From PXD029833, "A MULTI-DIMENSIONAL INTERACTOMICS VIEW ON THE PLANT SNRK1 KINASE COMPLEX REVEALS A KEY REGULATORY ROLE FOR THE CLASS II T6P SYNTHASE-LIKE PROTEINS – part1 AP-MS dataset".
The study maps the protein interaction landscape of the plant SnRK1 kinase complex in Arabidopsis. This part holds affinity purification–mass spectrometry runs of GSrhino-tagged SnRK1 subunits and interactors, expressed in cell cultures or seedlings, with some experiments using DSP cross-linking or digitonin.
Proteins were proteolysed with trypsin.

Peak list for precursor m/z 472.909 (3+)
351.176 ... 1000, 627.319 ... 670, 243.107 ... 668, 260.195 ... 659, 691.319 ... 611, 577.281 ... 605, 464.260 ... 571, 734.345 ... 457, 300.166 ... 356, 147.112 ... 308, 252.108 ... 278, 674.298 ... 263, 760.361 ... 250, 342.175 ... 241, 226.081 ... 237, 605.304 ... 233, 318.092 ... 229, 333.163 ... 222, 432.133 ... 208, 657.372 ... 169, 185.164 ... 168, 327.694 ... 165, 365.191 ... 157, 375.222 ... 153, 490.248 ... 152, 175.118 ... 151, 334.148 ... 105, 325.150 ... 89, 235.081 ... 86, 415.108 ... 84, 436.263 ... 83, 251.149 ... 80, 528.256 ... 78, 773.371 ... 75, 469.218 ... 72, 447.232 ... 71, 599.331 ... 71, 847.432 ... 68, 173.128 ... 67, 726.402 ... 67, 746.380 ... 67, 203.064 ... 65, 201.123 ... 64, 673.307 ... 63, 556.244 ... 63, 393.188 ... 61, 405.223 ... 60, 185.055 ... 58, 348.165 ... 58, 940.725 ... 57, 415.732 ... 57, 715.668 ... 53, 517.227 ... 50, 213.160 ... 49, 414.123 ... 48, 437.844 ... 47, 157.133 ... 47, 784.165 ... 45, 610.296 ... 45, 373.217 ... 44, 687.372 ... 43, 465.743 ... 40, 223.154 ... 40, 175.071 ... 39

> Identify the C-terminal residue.
K (lysine).

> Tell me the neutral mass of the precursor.
Neutral mass: 1415.705 Da; formula: (m/z − 1.00728) × 3.

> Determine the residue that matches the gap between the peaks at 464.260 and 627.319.
For a gap of 163.059, the match is tyrosine (Y), with residue mass 163.063.

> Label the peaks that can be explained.
147.112: y1 +K, 260.195: y2 +I, 375.222: y3 +D, 490.248: y4 +D, 577.281: y5 +S, 691.319: y6 +N, 351.176: b3 +VNH, 464.260: b4 +I, 627.319: b5 +Y, 673.307: y6-H2O, 674.298: y6-NH3, 773.371: y7-NH3, 333.163: b3-H2O, 334.148: b3-NH3, 447.232: b4-NH3, 610.296: b5-NH3, 436.263: a4, 599.331: a5, 175.071: int(SD-CO), 185.055: int(SD-H2O), 203.064: int(SD), 223.154: int(HI-CO), 251.149: int(HI), 252.108: int(NH), 318.092: int(SDD), 365.191: int(NHI), 432.133: int(NSDD), 528.256: int(NHIY)

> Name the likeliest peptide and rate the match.
VNHIYVNSDDIK - 99%